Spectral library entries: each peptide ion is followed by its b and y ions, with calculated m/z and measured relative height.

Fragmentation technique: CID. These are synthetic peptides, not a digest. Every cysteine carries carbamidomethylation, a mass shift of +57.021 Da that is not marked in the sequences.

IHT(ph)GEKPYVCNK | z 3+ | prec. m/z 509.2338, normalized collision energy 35
251.1503   47 "b2"
261.1557   8 "y2"
373.6653   16 "b6++"
390.6891   100 "y6++"
421.1864   8 "y3"
422.1917   3 "b7++"
432.1643   7 "b3"
454.7366   30 "y7++"
489.1857   3 "b4"
520.2548   26 "y4"
547.7686   24 "y9++"
553.2575   5 "b9++"
618.2283   37 "b5"
633.2728   7 "b10++"
638.2756   38 "y10++"
683.3181   12 "y5"
690.2943   7 "b11++"
706.8051   26 "y11++"
746.3233   17 "b6"
780.3709   55 "y6"
908.4658   3 "y7"

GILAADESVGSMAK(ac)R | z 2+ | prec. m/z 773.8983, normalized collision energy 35
284.1969   4 "b3"
345.2245   18 "y2"
355.2340   4 "b4"
416.2616   33 "y3"
426.2711   8 "b5"
439.2317   1 "y8++"
503.7529   10 "y9++"
541.2980   3 "b6"
547.3021   31 "y4"
561.2664   3 "y10++"
596.7850   3 "y11++"
632.3035   5 "y12++"
634.3341   41 "y5"
670.3406   16 "b7"
686.8425   2 "b14++"
688.8456   14 "y13++"
691.3556   100 "y6"
745.3876   15 "y14++"
757.3727   20 "b8"
790.4240   25 "y7"
856.4411   31 "b9"
877.4560   30 "y8"
913.4625   22 "b10"
1000.4946   14 "b11"
1006.4986   13 "y9"
1121.5255   18 "y10"
1131.5350   14 "b12"
1192.5626   13 "y11"
1202.5721   8 "b13"
1263.5997   13 "y12"
1372.6777   17 "b14"

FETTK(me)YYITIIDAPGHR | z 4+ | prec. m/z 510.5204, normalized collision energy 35
175.1190   2 "y1"
185.1033   1 "y3++"
233.6297   16 "y4++"
269.1483   26 "y5++"
277.1183   24 "b2"
311.1658   2 "b5++"
312.1779   1 "y2"
326.6617   9 "y6++"
364.8769   3 "y10+++"
369.1993   7 "y3"
378.1660   1 "b3"
383.2037   20 "y7++"
392.6974   3 "b6++"
419.2313   3 "y11+++"
439.7458   16 "y8++"
466.2521   21 "y4"
473.5858   3 "y12+++"
474.2291   8 "b7++"
479.2137   4 "b4"
490.2696   43 "y9++"
520.9559   2 "y13+++"
530.7711   5 "b8++"
537.2892   6 "y5"
546.8116   12 "y10++"
554.6385   3 "y14+++"
581.2950   7 "b9++"
588.3210   100 "y15+++"
621.3243   6 "b5"
622.3209   2 "b16+++"
628.3433   14 "y11++"
631.3353   8 "y16+++"
637.8370   7 "b10++"
652.3162   10 "y6"
694.3790   4 "b11++"
709.8750   1 "y12++"
751.8925   12 "b12++"
765.4002   5 "y7"
780.9303   1 "y13++"
784.3876   3 "b6"
787.4111   1 "b13++"
947.4509   2 "b7"
1060.5350   2 "b8"
1161.5826   2 "b9"

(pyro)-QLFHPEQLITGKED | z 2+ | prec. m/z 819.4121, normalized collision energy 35
263.0874   1 "y2"
372.1918   1 "b3"
391.1823   8 "y3"
448.2038   14 "y4"
488.7480   1 "b8++"
509.2507   46 "b4"
516.7640   1 "y9++"
545.2900   1 "b9++"
549.2515   35 "y5"
565.2904   1 "y10++"
595.8138   2 "b10++"
606.3035   4 "b5"
624.3246   1 "b11++"
633.8199   16 "y11++"
662.3356   14 "y6"
688.3721   2 "b12++"
707.3541   7 "y12++"
735.3461   16 "b6"
752.8934   91 "b13++"
763.8961   3 "y13++"
775.4196   13 "y7"
863.4046   17 "b7"
903.4782   5 "y8"
976.4887   40 "b8"
1032.5208   4 "y9"
1089.5728   99 "b9"
1129.5735   100 "y10"
1190.6205   25 "b10"
1247.6418   18 "b11"
1266.6324   2 "y11"
1375.7368   9 "b12"

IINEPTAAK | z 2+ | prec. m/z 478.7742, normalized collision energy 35
147.1128   5 "y1"
218.1499   1 "y2"
227.1754   26 "b2"
244.1474   3 "y5++"
341.2183   6 "b3"
365.6901   17 "y7++"
422.2322   69 "y8++"
470.2609   59 "b4"
487.2875   18 "y5"
567.3137   2 "b5"
616.3301   9 "y6"
730.3730   100 "y7"
739.3985   1 "b7"
810.4356   2 "b8"
843.4570   4 "y8"

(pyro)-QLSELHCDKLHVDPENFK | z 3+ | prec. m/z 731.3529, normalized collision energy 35
294.1812   3 "y2"
312.1554   3 "b3"
408.2242   9 "y3"
424.7111   2 "y7++"
426.1895   1 "b7++"
441.1980   6 "b4"
493.2405   17 "y8++"
537.2667   2 "y4"
547.7504   11 "b9++"
549.7825   3 "y9++"
554.2820   3 "b5"
604.2924   6 "b10++"
613.8300   19 "y10++"
634.3195   100 "y5"
671.3435   6 "y11++"
672.8219   22 "b11++"
691.3409   13 "b6"
722.3561   21 "b12++"
749.3464   14 "y6"
751.3588   13 "y12++"
779.8696   99 "b13++"
819.8883   25 "y13++"
828.3959   1 "b14++"
848.4149   21 "y7"
851.3716   6 "b7"
876.4303   7 "y14++"
892.9172   12 "b15++"
940.9516   2 "y15++"
949.9387   19 "b16++"
966.3986   20 "b8"
984.4677   2 "y16++"
985.4738   10 "y8"
1023.4729   15 "b17++"
1094.4935   6 "b9"
1098.5579   3 "y9"
1207.5776   4 "b10"
1226.6528   1 "y10"
1558.7318   2 "b13"

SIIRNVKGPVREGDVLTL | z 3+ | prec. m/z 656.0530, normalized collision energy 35
233.1496   6 "y2"
675.4042   1 "b12++"
683.4199   3 "b6"
761.4285   19 "b14++"
810.9626   15 "b15++"
811.5148   20 "b7"
867.5047   100 "b16++"
868.5363   18 "b8"
918.0285   17 "b17++"
1155.6368   1 "y11"

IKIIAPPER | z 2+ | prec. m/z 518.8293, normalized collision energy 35
175.1190   3 "y1"
242.1863   27 "b2"
270.1994   8 "b5++"
341.6978   2 "y6++"
355.2704   25 "b3"
367.2522   1 "b7++"
401.2143   2 "y3"
462.2873   19 "y8++"
468.3544   13 "b4"
498.2671   65 "y4"
539.3915   29 "b5"
569.3042   50 "y5"
636.4443   1 "b6"
682.3882   63 "y6"
795.4723   100 "y7"
862.5397   2 "b8"

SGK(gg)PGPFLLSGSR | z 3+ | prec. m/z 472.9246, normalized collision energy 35
175.1190   2 "y1"
260.1479   14 "y5++"
262.1510   4 "y2"
316.6899   6 "y6++"
319.1725   63 "y3"
387.1987   45 "b3"
390.2242   1 "y7++"
393.2007   19 "b7++"
406.2045   98 "y4"
438.7505   3 "y8++"
449.7427   100 "b8++"
484.2514   4 "b4"
506.2847   77 "b9++"
515.7877   54 "y10++"
519.2885   53 "y5"
541.2729   13 "b5"
549.8007   61 "b10++"
578.3115   6 "b11++"
621.8275   3 "b12++"
632.3726   10 "y6"
636.8566   2 "y11++"
638.3256   2 "b6"
779.4410   2 "y7"
785.3940   10 "b7"
898.4781   11 "b8"

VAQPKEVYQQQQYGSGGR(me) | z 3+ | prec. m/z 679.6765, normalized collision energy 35
246.1561   2 "y2"
299.1714   18 "b3"
303.1775   9 "y3"
369.6801   4 "y7++"
390.2096   12 "y4"
433.7094   8 "y8++"
447.2310   78 "y5"
458.2504   2 "b8++"
497.7387   12 "y9++"
522.2797   9 "b9++"
561.7679   15 "y10++"
586.3090   19 "b10++"
610.2944   81 "y6"
643.2996   18 "y11++"
650.3383   32 "b11++"
653.3617   3 "b6"
714.3675   46 "b12++"
738.3529   46 "y7"
752.4301   17 "b7"
757.3552   1 "y13++"
795.8992   83 "b13++"
824.4099   15 "b14++"
866.4115   29 "y8"
867.9259   18 "b15++"
869.9290   100 "y15++"
896.4366   4 "b16++"
915.4935   19 "b8"
924.9474   7 "b17++"
933.9583   12 "y16++"
969.4769   3 "y17++"
994.4701   12 "y9"
1043.5520   19 "b9"
1122.5287   1 "y10"
1171.6106   10 "b10"
1299.6692   3 "b11"

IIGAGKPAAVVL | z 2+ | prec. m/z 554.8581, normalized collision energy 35
227.1754   10 "b2"
231.1703   14 "y2"
284.1969   2 "b3"
355.2340   4 "b4"
412.2554   1 "b5"
439.7766   26 "b10++"
441.7740   2 "y10++"
489.3108   100 "b11++"
498.3160   5 "y11++"
540.3504   6 "b6"
569.3657   3 "y6"
708.4403   2 "b8"
754.4822   8 "y8"
779.4774   6 "b9"
825.5193   1 "y9"
878.5458   64 "b10"
882.5407   39 "y10"
977.6143   6 "b11"